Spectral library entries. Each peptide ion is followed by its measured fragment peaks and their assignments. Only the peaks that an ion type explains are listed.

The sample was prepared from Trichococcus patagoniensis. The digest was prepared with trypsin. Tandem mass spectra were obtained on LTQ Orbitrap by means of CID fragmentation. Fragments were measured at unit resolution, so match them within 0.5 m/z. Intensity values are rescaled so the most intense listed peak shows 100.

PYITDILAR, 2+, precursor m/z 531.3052
688.39 47% "y6"
689.45 4% "y6+i"
801.48 100% "y7"
802.42 32% "y7+i"
964.62 14% "y8"
Confidence in the match: fairly high